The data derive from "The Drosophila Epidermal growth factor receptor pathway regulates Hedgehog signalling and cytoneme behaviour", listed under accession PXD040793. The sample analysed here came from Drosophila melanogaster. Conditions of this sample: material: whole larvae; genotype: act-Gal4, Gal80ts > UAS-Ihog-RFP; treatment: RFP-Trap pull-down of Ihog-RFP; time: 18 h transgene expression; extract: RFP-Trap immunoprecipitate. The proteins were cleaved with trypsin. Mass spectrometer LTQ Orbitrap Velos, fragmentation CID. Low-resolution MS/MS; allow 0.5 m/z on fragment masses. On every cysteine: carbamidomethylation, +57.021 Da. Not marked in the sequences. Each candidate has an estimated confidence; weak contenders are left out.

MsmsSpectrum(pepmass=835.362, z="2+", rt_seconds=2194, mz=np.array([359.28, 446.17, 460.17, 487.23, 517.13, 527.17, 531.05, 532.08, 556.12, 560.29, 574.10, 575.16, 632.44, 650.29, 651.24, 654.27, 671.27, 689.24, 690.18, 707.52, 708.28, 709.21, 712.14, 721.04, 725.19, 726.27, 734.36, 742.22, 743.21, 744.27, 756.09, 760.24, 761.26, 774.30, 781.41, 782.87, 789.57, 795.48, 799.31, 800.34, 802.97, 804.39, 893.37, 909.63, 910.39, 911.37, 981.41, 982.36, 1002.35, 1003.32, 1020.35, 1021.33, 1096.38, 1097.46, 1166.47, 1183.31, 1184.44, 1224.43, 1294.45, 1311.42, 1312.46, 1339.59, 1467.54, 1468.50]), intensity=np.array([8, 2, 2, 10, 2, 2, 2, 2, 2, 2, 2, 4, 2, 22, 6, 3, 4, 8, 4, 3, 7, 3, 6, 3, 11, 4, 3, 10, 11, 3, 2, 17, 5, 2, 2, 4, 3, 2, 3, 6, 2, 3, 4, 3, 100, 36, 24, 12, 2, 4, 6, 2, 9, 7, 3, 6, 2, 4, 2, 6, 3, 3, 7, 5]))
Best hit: NDTDQDAPYYQRPS (prob. 0.99)
PTMs: none
Molecular formula: C70H100N20O28
Monoisotopic mass: 1668.7016 Da
Intensity explained: 80%
Cleavages seen: 9 of 13
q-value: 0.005
Species: Drosophila melanogaster
Peaks accounted for:
359.28 → y3
487.23 → y4
650.29 → y5
910.39 → y7
981.41 → y8
1096.38 → y9
1224.43 → y10
1339.59 → y11
446.17 → b4
574.10 → b5
689.24 → b6
760.24 → b7
1020.35 → b9
1183.31 → b10
1311.42 → b11
1467.54 → b12
893.37 → y7-NH3
556.12 → b5-H2O
671.27 → b6-H2O
742.22 → b7-H2O
743.21 → b7-NH3
1002.35 → b9-H2O
1003.32 → b9-NH3
1166.47 → b10-NH3
1294.45 → b11-NH3
651.24 → y5 iso1
690.18 → b6 iso1
744.27 → b7-NH3 iso1
761.26 → b7 iso1
911.37 → y7 iso1
982.36 → y8 iso1
1021.33 → b9 iso1
1097.46 → y9 iso1
1184.44 → b10 iso1
1312.46 → b11 iso1
1468.50 → b12 iso1